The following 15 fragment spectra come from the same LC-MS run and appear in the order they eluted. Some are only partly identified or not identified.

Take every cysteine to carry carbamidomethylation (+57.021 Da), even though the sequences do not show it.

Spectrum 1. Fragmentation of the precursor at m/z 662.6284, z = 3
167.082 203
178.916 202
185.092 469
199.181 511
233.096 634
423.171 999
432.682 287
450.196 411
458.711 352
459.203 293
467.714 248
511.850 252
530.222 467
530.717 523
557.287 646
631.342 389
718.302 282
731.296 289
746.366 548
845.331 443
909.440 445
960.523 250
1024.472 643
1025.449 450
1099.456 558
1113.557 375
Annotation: 423.171 [b7-H2O++], 1024.472 [y8], 233.096 [a2], 746.366 [y6], 530.717 [b9-NH3++], 530.222 [b9-H2O++], 909.440 [y7], 845.331 [b7-H2O], 631.342 [y5], 731.296 [b6-H2O]
Best match: EMVHHDNVDYDNEQLK
Probability: 90%
Backbone bonds with an ion: 4 of 15
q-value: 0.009
Residues whose order the peaks leave open: E1-V8, N12-K16

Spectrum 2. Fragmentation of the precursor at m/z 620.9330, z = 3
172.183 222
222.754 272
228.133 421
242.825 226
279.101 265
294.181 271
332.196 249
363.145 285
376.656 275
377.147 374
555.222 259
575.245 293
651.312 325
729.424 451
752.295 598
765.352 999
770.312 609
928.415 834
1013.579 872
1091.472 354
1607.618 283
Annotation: 765.352 [y6], 928.415 [y7], 770.312 [b7], 752.295 [b7-H2O], 377.147 [b7-NH3++], 1091.472 [y8], 651.312 [y5], 376.656 [b7-H2O++], 294.181 [y2], 555.222 [b5]
Best match: TDHSNNTYYNENNFK
Probability: 90%
Backbone bonds with an ion: 6 of 14
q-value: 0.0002
Residues whose order the peaks leave open: T1-N5, N6-T7, E11-N13, F14-K15

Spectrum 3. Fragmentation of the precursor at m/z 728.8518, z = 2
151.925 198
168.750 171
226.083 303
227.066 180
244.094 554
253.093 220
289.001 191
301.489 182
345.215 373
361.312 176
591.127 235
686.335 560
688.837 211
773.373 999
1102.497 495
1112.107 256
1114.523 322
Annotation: 773.373 [y7], 686.335 [y6], 244.094 [b2], 345.215 [y3], 1114.523 [y10], 226.083 [b2-H2O], 227.066 [b2-NH3]
Best match: ENVNNISPDEPTK
Probability: 90%
Backbone bonds with an ion: 5 of 12
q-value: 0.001
Residues whose order the peaks leave open: E1-N2, N4-I6, P8-E10, P11-K13

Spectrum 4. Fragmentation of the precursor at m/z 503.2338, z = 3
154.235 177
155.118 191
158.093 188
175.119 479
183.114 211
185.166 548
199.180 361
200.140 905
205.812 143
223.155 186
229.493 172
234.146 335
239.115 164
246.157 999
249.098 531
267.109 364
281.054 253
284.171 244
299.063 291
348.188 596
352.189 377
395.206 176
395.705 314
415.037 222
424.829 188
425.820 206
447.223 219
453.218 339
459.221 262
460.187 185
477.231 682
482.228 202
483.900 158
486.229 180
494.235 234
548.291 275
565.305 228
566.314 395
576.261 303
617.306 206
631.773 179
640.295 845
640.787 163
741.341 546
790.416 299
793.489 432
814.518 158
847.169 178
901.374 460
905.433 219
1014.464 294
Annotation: 200.140 [a2], 640.295 [y5], 477.231 [y4], 348.188 [y3], 741.341 [y6], 901.374 [y7], 234.146 [y2], 576.261 [y9++], 1014.464 [y8], 459.221 [y4-H2O], 494.235 [b4], 631.773 [y10-H2O++], 239.115 [y4++], 640.787 [y10++]
Best match: NLEHLCTYENSK
Probability: 99%
Backbone bonds with an ion: 9 of 11
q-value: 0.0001
Residues whose order the peaks leave open: N1-L2, S11-K12

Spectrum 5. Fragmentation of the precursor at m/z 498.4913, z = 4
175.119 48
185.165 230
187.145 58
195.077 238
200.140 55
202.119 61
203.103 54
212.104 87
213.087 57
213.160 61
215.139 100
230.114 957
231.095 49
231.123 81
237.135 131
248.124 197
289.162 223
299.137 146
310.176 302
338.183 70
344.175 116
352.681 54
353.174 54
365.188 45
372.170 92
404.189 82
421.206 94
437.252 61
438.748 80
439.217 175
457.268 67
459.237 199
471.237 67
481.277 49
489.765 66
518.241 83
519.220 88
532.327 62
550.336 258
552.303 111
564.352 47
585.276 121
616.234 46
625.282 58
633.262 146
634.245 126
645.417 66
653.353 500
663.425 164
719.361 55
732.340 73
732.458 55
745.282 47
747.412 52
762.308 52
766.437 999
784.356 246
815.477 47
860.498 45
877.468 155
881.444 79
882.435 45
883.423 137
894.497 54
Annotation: 231.123 [y4-NH3++], 365.188 [y3]
Best match: YPCNIEEIKDHNISMK
Probability: 60%
Further peaks fit a co-eluting peptide: TQITIEYK, charge 2, m/z 498.27; its peaks: 230.114 [b2], 310.176 [y2], 439.217 [y3], 552.303 [y4], 653.353 [y5], 766.437 [y6], 894.497 [y7]

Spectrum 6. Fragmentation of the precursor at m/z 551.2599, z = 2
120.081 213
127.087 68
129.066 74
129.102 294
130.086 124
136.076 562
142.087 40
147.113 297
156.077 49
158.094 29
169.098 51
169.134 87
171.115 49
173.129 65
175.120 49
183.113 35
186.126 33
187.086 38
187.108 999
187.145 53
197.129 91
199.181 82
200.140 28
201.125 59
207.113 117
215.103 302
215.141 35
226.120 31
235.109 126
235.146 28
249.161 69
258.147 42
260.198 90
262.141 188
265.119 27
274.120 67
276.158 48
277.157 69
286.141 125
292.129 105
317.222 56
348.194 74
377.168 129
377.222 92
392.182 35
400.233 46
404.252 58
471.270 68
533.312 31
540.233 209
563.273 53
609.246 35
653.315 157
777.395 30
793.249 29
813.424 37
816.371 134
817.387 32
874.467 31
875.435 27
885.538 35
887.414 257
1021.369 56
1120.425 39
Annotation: 187.108 [a2], 136.076 [imm(Y)], 215.103 [b2], 147.113 [y1], 129.102 [y1-H2O], 887.414 [y7], 540.233 [y4], 262.141 [y2], 653.315 [y5], 816.371 [y6], 377.168 [y3], 235.109 [internal-AY], 286.141 [b3], 130.086 [y1-NH3], 207.113 [internal-AY-CO], 348.194 [internal-AYL], 249.161 [internal-YL-CO], 277.157 [internal-YL], 171.115 [internal-VA], 258.147 [a3], 392.182 [internal-LYD]
Best match: DVAYLYDDK
Probability: 99%
Backbone bonds with an ion: 7 of 8
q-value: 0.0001
Residues whose order the peaks leave open: D1-V2

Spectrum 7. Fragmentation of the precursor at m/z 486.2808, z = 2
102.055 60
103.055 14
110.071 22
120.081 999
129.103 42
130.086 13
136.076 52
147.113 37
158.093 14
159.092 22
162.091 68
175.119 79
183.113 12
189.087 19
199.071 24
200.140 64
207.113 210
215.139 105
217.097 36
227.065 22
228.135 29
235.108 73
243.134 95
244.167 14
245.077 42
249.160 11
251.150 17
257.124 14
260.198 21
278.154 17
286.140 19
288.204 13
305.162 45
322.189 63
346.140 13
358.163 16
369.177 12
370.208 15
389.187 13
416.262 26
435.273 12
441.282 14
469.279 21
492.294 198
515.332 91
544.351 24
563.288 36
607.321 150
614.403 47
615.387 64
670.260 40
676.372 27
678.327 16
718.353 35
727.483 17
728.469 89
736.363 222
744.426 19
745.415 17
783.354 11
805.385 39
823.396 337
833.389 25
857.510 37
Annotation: 515.332 [y4], 175.119 [y1], 102.055 [a1], 614.403 [y5], 245.077 [b2], 416.262 [y3], 227.065 [b2-H2O], 727.483 [y6], 358.163 [b3], 158.093 [y1-NH3], 288.204 [y2]
Best match: EDLVVQIR
Probability: 90%
Backbone bonds with an ion: 6 of 7
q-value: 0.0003
Residues whose order the peaks leave open: E1-D2

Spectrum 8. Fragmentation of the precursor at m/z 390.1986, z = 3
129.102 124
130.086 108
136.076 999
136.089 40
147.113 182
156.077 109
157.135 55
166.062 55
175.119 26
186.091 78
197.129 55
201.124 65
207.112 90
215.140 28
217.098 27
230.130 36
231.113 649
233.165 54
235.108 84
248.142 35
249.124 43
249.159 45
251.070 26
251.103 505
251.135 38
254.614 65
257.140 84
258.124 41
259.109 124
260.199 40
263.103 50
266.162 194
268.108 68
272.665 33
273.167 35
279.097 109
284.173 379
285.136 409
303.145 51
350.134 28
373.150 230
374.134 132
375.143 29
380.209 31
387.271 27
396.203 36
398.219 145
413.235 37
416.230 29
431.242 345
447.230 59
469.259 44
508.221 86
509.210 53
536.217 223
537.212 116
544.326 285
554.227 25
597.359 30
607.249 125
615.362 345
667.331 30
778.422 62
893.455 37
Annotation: 136.076 [imm(Y)], 251.103 [internal-DY-CO], 285.136 [internal-FH], 284.173 [y2], 615.362 [y5], 431.242 [y3], 544.326 [y4], 373.150 [b3-H2O], 536.217 [b4-H2O], 266.162 [y2-H2O], 147.113 [y1], 398.219 [internal-LFH], 374.134 [b3-NH3], 607.249 [b5-H2O], 129.102 [y1-H2O], 259.109 [b2-NH3], 279.097 [internal-DY], 130.086 [y1-NH3], 207.112 [internal-YA-CO], 257.140 [internal-FH-CO], 235.108 [internal-YA], 778.422 [y6], 447.230 [y7++], 263.103 [internal-FD], 469.259 [internal-ALFH], 258.124 [b2-H2O], 893.455 [y7], 248.142 [a2], 272.665 [y4++], 350.134 [internal-DYA], 554.227 [b4]
Best match: QFDYALFHK
Probability: 99%
Backbone bonds with an ion: 7 of 8
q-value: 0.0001
Residues whose order the peaks leave open: Q1-F2

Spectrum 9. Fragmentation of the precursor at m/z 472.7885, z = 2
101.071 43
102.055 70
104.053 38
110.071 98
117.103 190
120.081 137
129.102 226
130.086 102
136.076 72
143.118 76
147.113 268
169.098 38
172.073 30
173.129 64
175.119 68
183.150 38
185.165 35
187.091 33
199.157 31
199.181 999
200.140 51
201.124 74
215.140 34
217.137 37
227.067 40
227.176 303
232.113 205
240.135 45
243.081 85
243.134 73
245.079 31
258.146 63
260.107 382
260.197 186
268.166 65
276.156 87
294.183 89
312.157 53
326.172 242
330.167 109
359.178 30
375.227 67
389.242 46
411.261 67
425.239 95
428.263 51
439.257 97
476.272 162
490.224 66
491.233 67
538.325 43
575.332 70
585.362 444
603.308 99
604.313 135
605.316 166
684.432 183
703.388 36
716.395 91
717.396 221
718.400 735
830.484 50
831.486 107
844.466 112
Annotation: 199.181 [a2], 718.400 [y6], 227.176 [b2], 147.113 [y1], 129.102 [y1-H2O], 605.316 [y5], 476.272 [y4], 330.167 [internal-LES], 831.486 [y7], 130.086 [y1-NH3], 276.156 [y2], 102.055 [imm(E)], 258.146 [y2-H2O], 312.157 [internal-LES-H2O], 389.242 [y3], 538.325 [b5-H2O]
Best match: LILESLEK
Probability: 98%
Backbone bonds with an ion: 7 of 7
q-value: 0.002
Residues whose order the peaks leave open: none
Further peaks fit a co-eluting peptide: VCVPLDIK, charge 2, m/z 472.27; its peaks: 260.107 [b2], 260.197 [y2], 359.178 [b3], 375.227 [y3], 585.362 [y5], 684.432 [y6], 844.466 [y7]

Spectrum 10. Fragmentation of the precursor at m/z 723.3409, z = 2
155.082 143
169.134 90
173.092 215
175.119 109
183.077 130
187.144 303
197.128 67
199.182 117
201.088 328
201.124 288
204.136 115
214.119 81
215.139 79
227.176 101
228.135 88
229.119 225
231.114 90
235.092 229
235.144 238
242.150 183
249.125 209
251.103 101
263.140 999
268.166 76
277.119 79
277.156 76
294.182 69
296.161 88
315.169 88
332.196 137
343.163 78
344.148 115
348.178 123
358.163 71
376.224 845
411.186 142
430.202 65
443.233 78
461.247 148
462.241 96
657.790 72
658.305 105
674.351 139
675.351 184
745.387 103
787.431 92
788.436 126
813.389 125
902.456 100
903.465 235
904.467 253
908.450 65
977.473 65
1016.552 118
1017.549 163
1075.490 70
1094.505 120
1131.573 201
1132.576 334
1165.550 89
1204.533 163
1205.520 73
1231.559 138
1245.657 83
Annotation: 242.150 [b2], 1204.533 [y10], 813.389 [y7], 277.156 [y2-NH3], 657.790 [y11-H2O++], 1075.490 [y9], 294.182 [y2]
Best match: IQEDFGSFNNFK
Probability: 90%
Backbone bonds with an ion: 4 of 11
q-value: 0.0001
Residues whose order the peaks leave open: I1-Q2, D4-F5, G6-N10, F11-K12
Further peaks fit a co-eluting peptide: EAIDLDINVEQGK, charge 2, m/z 722.37; its peaks: 201.088 [b2], 204.136 [y2], 332.196 [y3], 674.351 [y6], 787.431 [y7], 902.456 [y8]

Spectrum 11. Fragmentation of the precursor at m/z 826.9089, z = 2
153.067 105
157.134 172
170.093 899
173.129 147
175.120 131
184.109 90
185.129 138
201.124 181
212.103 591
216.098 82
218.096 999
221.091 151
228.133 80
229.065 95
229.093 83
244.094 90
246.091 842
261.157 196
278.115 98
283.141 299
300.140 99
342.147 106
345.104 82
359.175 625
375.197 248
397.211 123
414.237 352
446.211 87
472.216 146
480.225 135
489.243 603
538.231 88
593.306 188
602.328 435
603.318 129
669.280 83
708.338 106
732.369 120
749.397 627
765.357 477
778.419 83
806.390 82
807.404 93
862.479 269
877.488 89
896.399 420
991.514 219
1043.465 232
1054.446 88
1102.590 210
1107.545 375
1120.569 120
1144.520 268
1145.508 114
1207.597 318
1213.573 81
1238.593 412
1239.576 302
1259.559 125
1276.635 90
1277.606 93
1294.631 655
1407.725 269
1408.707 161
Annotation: 218.096 [a2], 246.091 [b2], 1294.631 [y11], 749.397 [y6], 359.175 [b3], 489.243 [y4], 602.328 [y5], 1207.597 [y10], 862.479 [y7], 1407.725 [y12], 375.197 [y3], 991.514 [y8], 261.157 [y2], 201.124 [internal-LS], 173.129 [internal-LS-CO], 472.216 [y4-NH3], 732.369 [y6-NH3], 1120.569 [y9], 342.147 [b3-NH3], 229.065 [b2-NH3], 1277.606 [y11-NH3], 446.211 [b4], 229.093 [internal-NN], 228.133 [internal-LN]
Best match: NMLSSEEIFLNNNK
Probability: 90%
Backbone bonds with an ion: 11 of 13
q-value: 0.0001
Residues whose order the peaks leave open: N1-M2, N13-K14

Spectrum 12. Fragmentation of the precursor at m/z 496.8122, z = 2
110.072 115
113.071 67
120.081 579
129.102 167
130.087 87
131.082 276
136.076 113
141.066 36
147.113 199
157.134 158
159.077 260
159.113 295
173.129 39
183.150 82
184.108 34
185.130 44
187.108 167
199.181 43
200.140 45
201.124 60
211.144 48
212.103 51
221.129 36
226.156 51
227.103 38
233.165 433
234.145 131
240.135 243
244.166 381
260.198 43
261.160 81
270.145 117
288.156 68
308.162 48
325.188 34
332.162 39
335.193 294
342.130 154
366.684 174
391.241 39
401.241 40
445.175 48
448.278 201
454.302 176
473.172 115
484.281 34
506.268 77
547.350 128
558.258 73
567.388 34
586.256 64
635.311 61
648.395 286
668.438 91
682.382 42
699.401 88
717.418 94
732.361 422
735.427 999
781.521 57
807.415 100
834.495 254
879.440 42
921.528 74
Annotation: 244.166 [y2], 147.113 [y1], 454.302 [y4], 129.102 [y1-H2O], 668.438 [y6], 130.087 [y1-NH3], 781.521 [y7], 226.156 [y2-H2O], 212.103 [b2], 308.162 [b3-NH3], 184.108 [a2], 567.388 [y5], 325.188 [b3]
Best match: NPLTIPIPK
Probability: 90%
Backbone bonds with an ion: 6 of 8
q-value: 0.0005
Residues whose order the peaks leave open: N1-P2, P6-I7

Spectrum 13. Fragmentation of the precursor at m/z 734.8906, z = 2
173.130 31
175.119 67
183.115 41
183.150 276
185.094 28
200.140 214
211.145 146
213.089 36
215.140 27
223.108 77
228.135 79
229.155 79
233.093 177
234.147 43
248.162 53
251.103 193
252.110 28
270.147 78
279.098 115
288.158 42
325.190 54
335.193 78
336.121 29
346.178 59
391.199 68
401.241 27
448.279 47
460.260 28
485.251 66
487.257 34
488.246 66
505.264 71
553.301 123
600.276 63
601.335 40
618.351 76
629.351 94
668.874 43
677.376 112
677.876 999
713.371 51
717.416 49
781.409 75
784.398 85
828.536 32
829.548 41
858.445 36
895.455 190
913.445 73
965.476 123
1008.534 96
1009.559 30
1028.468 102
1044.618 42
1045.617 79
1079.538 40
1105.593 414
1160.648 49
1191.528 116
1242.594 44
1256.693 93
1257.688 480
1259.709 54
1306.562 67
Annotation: 1105.593 [y9], 251.103 [b2], 895.455 [y7], 233.093 [b2-H2O], 553.301 [y9++], 1008.534 [y8], 223.108 [a2], 618.351 [y5], 781.409 [y6], 505.264 [y4], 391.199 [internal-LNY], 346.178 [b3-H2O], 325.190 [internal-PLN], 248.162 [y2], 601.335 [y10-NH3++], 487.257 [y4-H2O]
Best match: YSLPLNYIQETK
Probability: 99%
Backbone bonds with an ion: 8 of 11
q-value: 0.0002
Residues whose order the peaks leave open: Y1-S2, Q9-E10, T11-K12
Further peaks fit a co-eluting peptide: YDYDEAIDYFR, charge 2, m/z 735.32; its peaks: 175.119 [y1], 279.098 [b2], 485.251 [y3], 600.276 [y4], 784.398 [y6], 913.445 [y7], 1028.468 [y8], 1191.528 [y9], 1306.562 [y10]

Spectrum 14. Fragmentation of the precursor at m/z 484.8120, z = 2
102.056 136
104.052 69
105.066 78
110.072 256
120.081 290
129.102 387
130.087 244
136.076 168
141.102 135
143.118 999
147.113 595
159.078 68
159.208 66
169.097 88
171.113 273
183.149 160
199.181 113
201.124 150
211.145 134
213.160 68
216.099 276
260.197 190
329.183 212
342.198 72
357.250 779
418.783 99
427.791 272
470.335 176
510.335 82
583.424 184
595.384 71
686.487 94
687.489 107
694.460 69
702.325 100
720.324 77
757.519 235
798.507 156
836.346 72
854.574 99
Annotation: 143.118 [a2], 357.250 [y3], 147.113 [y1], 129.102 [y1-H2O], 216.099 [internal-SQ], 171.113 [b2], 130.087 [y1-NH3], 329.183 [internal-LSQ], 260.197 [y2], 583.424 [y5], 470.335 [y4], 183.149 [internal-IP-CO], 798.507 [y7], 201.124 [internal-LS], 211.145 [internal-IP]
Best match: GLSQLIPIK
Probability: 99%
Backbone bonds with an ion: 6 of 8
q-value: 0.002
Residues whose order the peaks leave open: G1-L2, S3-Q4

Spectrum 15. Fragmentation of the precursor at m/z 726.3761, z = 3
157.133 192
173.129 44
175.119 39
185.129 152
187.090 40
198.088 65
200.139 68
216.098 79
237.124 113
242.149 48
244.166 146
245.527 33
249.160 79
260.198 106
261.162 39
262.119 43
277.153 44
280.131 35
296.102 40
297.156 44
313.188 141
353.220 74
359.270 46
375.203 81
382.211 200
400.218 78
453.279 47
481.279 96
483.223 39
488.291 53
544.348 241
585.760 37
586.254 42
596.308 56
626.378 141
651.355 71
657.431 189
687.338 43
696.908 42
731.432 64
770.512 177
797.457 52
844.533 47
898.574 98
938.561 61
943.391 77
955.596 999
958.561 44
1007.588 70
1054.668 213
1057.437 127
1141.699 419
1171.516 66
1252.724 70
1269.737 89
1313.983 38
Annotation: 244.166 [y2], 1057.437 [b9], 943.391 [b8], 1007.588 [y8], 731.432 [y6], 844.533 [y7], 585.760 [b10++]
Best match: YANHNDLDNIYIFNIIPK
Probability: 90%
Backbone bonds with an ion: 6 of 17
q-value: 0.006
Residues whose order the peaks leave open: Y1-D8, F13-I16, P17-K18

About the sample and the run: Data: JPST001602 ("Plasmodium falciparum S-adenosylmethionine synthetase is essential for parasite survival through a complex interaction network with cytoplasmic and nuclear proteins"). Sample details: organism: Plasmodium falciparum; strain: NF54; extract: streptavidin pull-down of biotinylated proteins; method: nanoLC-MS/MS Orbitrap Exploris 480 DDA positive mode. Digestion protease: trypsin. Tandem mass spectra were obtained by HCD.